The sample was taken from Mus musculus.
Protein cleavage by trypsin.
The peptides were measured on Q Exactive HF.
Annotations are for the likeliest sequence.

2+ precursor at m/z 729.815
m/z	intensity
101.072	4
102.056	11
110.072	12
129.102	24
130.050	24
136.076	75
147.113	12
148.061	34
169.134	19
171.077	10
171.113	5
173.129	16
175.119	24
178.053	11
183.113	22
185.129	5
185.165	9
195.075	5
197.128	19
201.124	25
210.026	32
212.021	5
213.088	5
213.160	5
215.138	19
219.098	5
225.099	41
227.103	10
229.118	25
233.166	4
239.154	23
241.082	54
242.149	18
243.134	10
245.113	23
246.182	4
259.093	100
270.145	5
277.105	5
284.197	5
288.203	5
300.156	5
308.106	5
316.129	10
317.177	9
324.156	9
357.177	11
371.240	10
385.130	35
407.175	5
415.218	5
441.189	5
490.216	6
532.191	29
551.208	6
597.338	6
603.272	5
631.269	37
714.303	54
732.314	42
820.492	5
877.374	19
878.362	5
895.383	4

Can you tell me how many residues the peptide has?
A total of 12 residues.

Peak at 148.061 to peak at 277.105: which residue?
Observed 129.044, residue mass 129.043, matched to glutamate (E).

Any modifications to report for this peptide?
Yes; carbamidomethylation on C3.

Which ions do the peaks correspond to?
102.056 [imm. E] | 110.072 [imm. H] | 130.050 [y1-H2O] | 136.076 [imm. Y] | 148.061 [y1] | 173.129 [internal-VT-CO] | 183.113 [internal-VT-H2O] | 201.124 [internal-VT] | 225.099 [b2] | 229.118 [internal-VE] | 259.093 [y2-H2O] | 277.105 [y2] | 308.106 [internal-C[Carbamidomethyl]F] | 385.130 [b3] | 407.175 [internal-C[Carbamidomethyl]FV] | 532.191 [b4] | 603.272 [a5] | 631.269 [b5] | 714.303 [b6-H2O] | 732.314 [b6] | 877.374 [b7-H2O] | 895.383 [b7]

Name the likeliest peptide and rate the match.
{"SHC[Carbamidomethyl]FVTYSTVEE": "99%"}

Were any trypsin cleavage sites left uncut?
Missed sites: 0.

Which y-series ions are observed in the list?
y1 and y2.

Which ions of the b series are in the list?
b2, b3, b4, b5, b6 and b7.